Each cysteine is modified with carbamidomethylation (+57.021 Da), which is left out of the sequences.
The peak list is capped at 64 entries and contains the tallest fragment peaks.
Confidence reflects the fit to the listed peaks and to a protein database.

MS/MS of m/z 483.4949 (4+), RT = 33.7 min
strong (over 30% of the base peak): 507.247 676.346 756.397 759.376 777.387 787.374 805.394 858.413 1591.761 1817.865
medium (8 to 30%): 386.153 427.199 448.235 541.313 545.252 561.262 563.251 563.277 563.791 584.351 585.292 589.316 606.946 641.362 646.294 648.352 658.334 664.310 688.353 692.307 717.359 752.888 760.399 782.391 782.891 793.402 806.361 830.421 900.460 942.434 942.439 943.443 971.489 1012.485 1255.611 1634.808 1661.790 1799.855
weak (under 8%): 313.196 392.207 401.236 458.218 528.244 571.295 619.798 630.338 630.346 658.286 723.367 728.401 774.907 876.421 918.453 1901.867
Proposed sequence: IMRSTSEIAMDRLAEAH - 0.99
Modified residues: none
Theoretical neutral mass: 1929.9401 Da
Precursor error: +5.4 ppm
Backbone bonds with an ion: 8 of 16
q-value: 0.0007
Measured neutral mass: 1929.950 Da
Peptide ends: one end was not made by the enzyme
Residues whose order the peaks leave open: M2-R3, S4-T5, M10-L13, A14-H17
Peak identities: y4 (427.199), y8 (942.439), y9++ (507.247), y10++ (563.791), y11 (1255.611), y16 (1817.865), b3 (401.236), b5 (589.316), b6 (676.346), b7 (805.394), b13++ (752.888), y7-H2O (793.402), y11-NH3++ (619.798), y16-H2O (1799.855), b5-H2O (571.295), b6-H2O (658.334), b7-H2O (787.374), b8-H2O (900.460), b9-H2O (971.489), a6 (648.352)

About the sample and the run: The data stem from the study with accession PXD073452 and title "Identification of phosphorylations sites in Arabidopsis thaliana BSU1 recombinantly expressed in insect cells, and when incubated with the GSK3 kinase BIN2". The sample originates from Arabidopsis thaliana. Enzyme: chymotrypsin.